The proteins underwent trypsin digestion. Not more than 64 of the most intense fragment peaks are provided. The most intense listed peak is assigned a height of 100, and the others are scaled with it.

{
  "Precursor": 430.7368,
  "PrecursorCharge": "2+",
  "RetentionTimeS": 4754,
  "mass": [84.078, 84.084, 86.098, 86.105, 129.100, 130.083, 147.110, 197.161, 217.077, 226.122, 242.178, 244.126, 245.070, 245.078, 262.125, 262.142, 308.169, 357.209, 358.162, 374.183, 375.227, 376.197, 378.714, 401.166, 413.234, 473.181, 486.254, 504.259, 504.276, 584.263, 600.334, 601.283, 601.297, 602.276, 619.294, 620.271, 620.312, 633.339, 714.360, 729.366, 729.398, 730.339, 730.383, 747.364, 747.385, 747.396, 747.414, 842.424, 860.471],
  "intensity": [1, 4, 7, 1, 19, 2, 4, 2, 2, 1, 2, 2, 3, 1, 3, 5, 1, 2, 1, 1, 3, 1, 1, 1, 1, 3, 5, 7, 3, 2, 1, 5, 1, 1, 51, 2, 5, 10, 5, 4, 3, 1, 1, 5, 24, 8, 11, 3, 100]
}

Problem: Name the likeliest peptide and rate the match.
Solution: IKDELDK (0.99)

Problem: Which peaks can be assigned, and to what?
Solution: 147.110 is y1+, 262.142 is y2+, 375.227 is y3+, 504.259 is y4+, 619.294 is y5+, 747.385 is y6+, 357.209 is b3+, 486.254 is b4+, 714.360 is b6+, 244.126 is y2-H2O+, 601.283 is y5-H2O+, 602.276 is y5-NH3+, 729.366 is y6-H2O+, 860.471 is precursor+, 358.162 is internal-DEL, 86.098 is immonium L/I

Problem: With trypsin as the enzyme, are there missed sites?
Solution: It contains 1, located after K2.